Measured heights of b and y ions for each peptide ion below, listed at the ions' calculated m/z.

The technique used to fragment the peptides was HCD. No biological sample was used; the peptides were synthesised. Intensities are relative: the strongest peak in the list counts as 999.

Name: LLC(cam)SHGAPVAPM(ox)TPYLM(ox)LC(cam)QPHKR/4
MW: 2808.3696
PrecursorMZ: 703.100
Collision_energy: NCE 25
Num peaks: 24
175.1190 41 y1+
227.1754 31 b2+
303.2139 16 y2+
370.1814 16 b7++
418.7078 86 b8++
468.2420 72 b9++
486.9163 46 y11+++
503.7606 59 b10++
537.3256 40 y4+
601.9616 999 y14+++
625.6406 124 y15+++
668.3185 31 b6+
676.3285 24 b13++
681.3445 41 y10++
691.0144 60 y17+++
729.8708 230 y11++
739.3556 209 b7+
780.3947 168 y12++
853.9124 64 y13++
899.4358 25 y23+++
902.4388 418 y14++
935.4767 139 b9+
937.9573 72 y15++
1006.5139 494 b10+

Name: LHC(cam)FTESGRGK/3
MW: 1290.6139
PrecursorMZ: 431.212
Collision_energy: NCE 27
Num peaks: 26
147.1128 18 y1+
204.1343 17 y2+
209.1321 13 y4++
251.1503 670 b2+
252.6481 357 y5++
317.1694 59 y6++
330.1521 121 b5++
360.2354 12 y3+
367.6932 80 y7++
394.6734 21 b6++
411.1809 217 b3+
417.2568 282 y4+
438.1895 5 b7++
441.2274 101 y8++
504.2889 998 y5+
521.2427 999 y9++
544.7507 15 b9++
558.2493 177 b4+
573.2615 14 b10++
589.7722 493 y10++
633.3315 457 y6+
659.2970 105 b5+
734.3792 230 y7+
788.3396 49 b6+
881.4476 45 y8+
1041.4781 18 y9+

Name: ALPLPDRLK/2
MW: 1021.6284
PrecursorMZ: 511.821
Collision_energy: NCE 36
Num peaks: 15
147.1128 9 y1+
185.1284 49 b2+
260.1969 4 y2+
282.1812 39 b3+
314.6925 100 y5++
371.2345 28 y6++
395.2653 2 b4+
416.2980 80 y3+
419.7609 68 y7++
476.3029 7 y8++
531.3250 18 y4+
628.3777 999 y5+
741.4617 99 y6+
763.4461 2 b7+
838.5145 337 y7+

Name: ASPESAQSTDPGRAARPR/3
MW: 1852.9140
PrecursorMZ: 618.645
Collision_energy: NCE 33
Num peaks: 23
159.0764 42 b2+
175.1190 47 y1+
256.1292 5 b3+
272.1717 15 y2+
285.6772 2 y5++
363.7277 2 y6++
385.1718 26 b4+
440.7648 999 y8++
472.2038 8 b5+
498.2783 10 y9++
543.2409 3 b6+
548.8021 21 y10++
570.3470 8 y5+
592.3182 92 y11++
656.3475 104 y12++
691.8660 96 y13++
735.3820 314 y14++
791.8820 20 b16++
799.9033 142 y15++
840.4084 18 b17++
848.4297 131 y16++
880.5224 29 y8+
891.9457 2 y17++

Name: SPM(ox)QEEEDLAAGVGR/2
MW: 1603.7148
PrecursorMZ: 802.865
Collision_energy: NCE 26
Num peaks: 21
175.1190 202 y1+
185.0921 163 b2+
232.1404 465 y2+
388.2303 563 y4+
459.2674 579 y5+
460.1860 393 b4+
530.3045 402 y6+
589.2286 331 b5+
643.3886 393 y7+
710.8223 505 y13++
718.2712 127 b6+
758.4155 503 y8+
759.3486 999 y14++
887.4581 327 y9+
962.3408 248 b8+
1016.5007 701 y10+
1075.4248 180 b9+
1145.5433 774 y11+
1273.6019 560 y12+
1373.5890 132 b13+
1420.6373 317 y13+

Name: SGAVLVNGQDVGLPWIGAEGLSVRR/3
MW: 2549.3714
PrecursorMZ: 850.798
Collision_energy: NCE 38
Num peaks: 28
145.0608 265 b2+
175.1190 274 y1+
216.0979 999 b3+
315.1663 588 b4+
344.2166 29 y6++
428.2504 255 b5+
472.7672 57 y9++
517.3205 14 y4+
527.3188 37 b6+
529.3093 32 y10++
641.3617 18 b7+
670.8753 486 y12++
687.4260 131 y6+
727.4174 68 y13++
755.9281 228 y14++
805.4623 670 y15++
862.9758 116 y16++
887.5057 20 y8+
927.0051 66 y17++
944.5272 84 y9+
955.5157 263 y18++
1012.5372 393 y19++
1057.6113 37 y10+
1062.0714 328 y20++
1118.6135 210 y21++
1243.6906 18 y11+
1340.7433 149 y12+
1510.8489 26 y14+

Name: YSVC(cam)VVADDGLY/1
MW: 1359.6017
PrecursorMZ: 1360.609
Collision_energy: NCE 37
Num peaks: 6
182.0812 73 y1+
251.1026 999 b2+
295.1652 43 y2+
350.1711 549 b3+
510.2017 538 b4+
609.2701 132 b5+

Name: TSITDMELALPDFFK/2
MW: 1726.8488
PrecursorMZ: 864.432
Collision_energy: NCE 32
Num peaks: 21
147.1128 43 y1+
189.0870 134 b2+
294.1812 98 y2+
302.1711 59 b3+
403.2187 60 b4+
441.2496 166 y3+
518.2457 62 b5+
649.2861 23 b6+
653.3293 999 y5+
663.3259 9 y11++
766.4134 302 y6+
778.3287 27 b7+
837.4505 318 y7+
891.4128 23 b8+
950.5346 237 y8+
1075.5339 13 b10+
1079.5771 193 y9+
1210.6177 137 y10+
1325.6447 140 y11+
1426.6923 178 y12+
1539.7764 25 y13+

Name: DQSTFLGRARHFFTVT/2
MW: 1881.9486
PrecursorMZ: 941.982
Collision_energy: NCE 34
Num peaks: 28
110.0706 86 immonium H
120.0655 8 y1+
219.1339 20 y2+
244.0928 191 b2+
331.1248 42 b3+
467.2500 10 y4+
566.7965 47 b10++
567.8120 11 y9++
579.2409 13 b5+
596.3227 27 y10++
614.3184 33 y5+
635.3260 30 b11++
652.8647 26 y11++
692.3250 15 b6+
708.8602 32 b12++
726.3989 21 y12++
751.3774 61 y6+
776.9228 18 y13++
782.3944 38 b13++
820.4388 43 y14++
832.9182 95 b14++
882.4525 128 b15++
884.4681 999 y15++
905.4476 30 b8+
907.4785 23 y7+
976.4847 11 b9+
978.5156 42 y8+
1132.5858 29 b10+